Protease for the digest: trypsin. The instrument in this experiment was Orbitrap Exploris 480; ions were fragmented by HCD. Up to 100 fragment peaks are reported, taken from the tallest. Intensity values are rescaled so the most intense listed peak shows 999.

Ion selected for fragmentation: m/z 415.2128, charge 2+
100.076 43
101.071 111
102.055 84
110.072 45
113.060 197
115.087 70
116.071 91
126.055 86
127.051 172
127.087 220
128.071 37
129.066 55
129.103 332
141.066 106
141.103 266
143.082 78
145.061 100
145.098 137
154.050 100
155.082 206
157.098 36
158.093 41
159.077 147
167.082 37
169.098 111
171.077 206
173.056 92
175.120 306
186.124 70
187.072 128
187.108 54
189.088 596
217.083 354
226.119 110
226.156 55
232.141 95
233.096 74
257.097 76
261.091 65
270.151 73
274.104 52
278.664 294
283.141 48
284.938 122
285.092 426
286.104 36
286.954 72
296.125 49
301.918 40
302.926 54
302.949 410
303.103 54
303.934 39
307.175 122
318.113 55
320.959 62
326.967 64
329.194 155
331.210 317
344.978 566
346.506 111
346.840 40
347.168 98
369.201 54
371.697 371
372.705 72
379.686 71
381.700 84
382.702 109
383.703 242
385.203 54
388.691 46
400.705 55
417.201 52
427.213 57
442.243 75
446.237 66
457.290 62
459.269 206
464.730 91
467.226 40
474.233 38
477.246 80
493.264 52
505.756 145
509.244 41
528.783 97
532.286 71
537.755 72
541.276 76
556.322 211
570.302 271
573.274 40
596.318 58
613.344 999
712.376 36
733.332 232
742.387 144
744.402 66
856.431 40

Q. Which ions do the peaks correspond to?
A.
y1 +R 175.12
y3 +GV 331.21
y4 +Q 459.27
y5 +P 556.32
y5 2+ 278.66
y6 +G 613.34
y6 2+ 307.18
y7 +E 742.39
y7 2+ 371.70
b2 +SE 217.08
b3 +G 274.10
y1-NH3 158.09
y4-NH3 442.24
y5-NH3 2+ 270.15
y6-NH3 596.32
a2 189.09
internal GPQ 283.14
Q immonium 101.07
E immonium 102.06

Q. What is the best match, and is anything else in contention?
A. SEGPQGVR - 99%

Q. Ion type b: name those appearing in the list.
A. b2 and b3.

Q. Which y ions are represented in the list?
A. y1, y3, y4, y5, y6 and y7.